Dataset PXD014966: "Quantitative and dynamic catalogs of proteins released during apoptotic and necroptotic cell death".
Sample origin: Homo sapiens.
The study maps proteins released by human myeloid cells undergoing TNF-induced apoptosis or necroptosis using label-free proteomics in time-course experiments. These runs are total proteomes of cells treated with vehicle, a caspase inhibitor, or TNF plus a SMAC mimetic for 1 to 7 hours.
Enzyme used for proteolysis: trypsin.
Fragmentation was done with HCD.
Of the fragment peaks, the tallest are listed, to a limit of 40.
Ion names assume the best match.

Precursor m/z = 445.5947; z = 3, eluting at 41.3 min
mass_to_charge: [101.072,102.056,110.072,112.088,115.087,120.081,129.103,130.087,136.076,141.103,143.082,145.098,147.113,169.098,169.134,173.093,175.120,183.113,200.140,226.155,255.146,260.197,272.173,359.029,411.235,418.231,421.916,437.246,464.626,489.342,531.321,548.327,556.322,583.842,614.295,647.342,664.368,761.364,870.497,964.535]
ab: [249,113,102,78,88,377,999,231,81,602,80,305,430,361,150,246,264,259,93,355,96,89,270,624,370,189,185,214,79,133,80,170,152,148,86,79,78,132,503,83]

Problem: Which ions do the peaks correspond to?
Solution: 147.113 [y1] | 418.231 [y4] | 531.321 [y5] | 870.497 [y8] | 548.327 [y10^2+] | 583.842 [y11^2+] | 421.916 [y12^3+] | 169.098 [b2] | 129.103 [y1-H2O] | 130.087 [y1-NH3] | 141.103 [a2] | 102.056 [immonium E]

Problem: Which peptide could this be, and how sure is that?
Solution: APAPKPELIAAEK
Estimated probability: 99%
Other contenders: none in contention